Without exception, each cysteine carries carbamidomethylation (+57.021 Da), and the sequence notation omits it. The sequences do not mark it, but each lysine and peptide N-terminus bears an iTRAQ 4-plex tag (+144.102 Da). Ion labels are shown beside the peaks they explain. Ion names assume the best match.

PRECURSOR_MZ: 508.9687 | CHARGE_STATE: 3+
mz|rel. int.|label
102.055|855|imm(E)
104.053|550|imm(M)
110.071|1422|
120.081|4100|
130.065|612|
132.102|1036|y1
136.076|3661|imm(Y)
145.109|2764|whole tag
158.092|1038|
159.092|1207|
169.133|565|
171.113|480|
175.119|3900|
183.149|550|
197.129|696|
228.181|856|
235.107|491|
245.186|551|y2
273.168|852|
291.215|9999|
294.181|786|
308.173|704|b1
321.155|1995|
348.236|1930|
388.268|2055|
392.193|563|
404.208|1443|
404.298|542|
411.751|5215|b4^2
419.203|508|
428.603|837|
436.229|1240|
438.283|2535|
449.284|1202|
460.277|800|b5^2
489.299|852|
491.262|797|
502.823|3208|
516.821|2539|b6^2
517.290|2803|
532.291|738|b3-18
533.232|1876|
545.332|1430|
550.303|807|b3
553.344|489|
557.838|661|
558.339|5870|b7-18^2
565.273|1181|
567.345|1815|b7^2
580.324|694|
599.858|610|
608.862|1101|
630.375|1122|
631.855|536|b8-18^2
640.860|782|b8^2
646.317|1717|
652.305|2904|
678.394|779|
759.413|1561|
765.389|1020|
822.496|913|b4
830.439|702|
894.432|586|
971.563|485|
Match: YLEKPITM(ox)LL [99%]
PTMs: oxidation on M8
Chemical formula: C66[13C]6H121N13[15N]2O18S
Calculated mass: 1523.8877 Da
Precursor mass error: -2.2 ppm
Protein: Dihydrolipoyllysine-residue acetyltransferase component of pyruvate dehydrogenase complex, mitochondrial (Dlat, Q8BMF4)
Precursor neutral mass: 1523.884 Da

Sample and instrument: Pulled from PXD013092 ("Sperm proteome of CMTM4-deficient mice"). Taxonomy: Mus musculus. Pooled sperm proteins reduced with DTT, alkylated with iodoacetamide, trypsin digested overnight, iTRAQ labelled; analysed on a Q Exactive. The sample: material: sperm; itraq mix: Cmtm4 knockout and wild type. Proteolysis: trypsin. Recorded on Q Exactive.